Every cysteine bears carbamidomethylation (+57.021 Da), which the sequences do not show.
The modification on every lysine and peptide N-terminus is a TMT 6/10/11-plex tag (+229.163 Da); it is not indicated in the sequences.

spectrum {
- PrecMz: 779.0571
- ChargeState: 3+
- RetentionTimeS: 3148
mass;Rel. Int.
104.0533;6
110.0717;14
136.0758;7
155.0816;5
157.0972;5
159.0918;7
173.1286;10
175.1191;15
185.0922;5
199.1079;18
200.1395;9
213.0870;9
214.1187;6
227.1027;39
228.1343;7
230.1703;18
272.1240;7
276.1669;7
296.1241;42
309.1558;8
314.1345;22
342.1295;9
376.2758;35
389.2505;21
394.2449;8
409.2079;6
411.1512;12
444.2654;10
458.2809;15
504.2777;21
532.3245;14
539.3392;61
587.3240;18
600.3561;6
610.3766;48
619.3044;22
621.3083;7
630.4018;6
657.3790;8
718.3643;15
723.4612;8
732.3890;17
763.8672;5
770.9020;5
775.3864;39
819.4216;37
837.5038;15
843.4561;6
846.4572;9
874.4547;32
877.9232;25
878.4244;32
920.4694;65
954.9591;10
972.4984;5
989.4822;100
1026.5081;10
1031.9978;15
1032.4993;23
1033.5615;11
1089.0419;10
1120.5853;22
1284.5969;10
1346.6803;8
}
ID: LDEMGVDPESITSLDDLTR 0.99
PTMs: only the fixed ones
Error: +1.3 ppm
Share of listed intensity explained: 59%
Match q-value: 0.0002
Neutral mass: 2334.149 Da
Peaks accounted for:
104.0533: imm. M
157.0972: GV internal
175.1191: y1
185.0922: DP-28 internal
199.1079: PE-28 internal
213.0870: DP internal
227.1027: PE internal
230.1703: whole tag
272.1240: GVD internal
276.1669: y2
296.1241: PES-18 internal
314.1345: PES internal
342.1295: DPE internal
389.2505: y3
458.2809: b2
504.2777: y4
587.3240: b3
619.3044: y5
718.3643: b4
732.3890: y6
775.3864: b5
819.4216: y7
846.4572: a6
874.4547: b6
920.4694: y8
989.4822: b7
1033.5615: y9
1120.5853: y10
1284.5969: b10-18
1346.6803: y12
Another precursor seems to contribute: VDGVGWEQGMTHLDPGPGLVNLAYK/4 at m/z 778.67, with y1 376.2758, b2 444.2654, y2 539.3392, b4 600.3561, y3 610.3766, b5 657.3790, y4 723.4612, y5 837.5038, b6 843.4561, b7 972.4984

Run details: Taxon: Oceanidesulfovibrio marinus. Sample conditions: run type: fraction series; strain: CS1; material: cells. Peptides were produced with trypsin as the protease. MS instrument: Q Exactive Plus | fragmentation: HCD.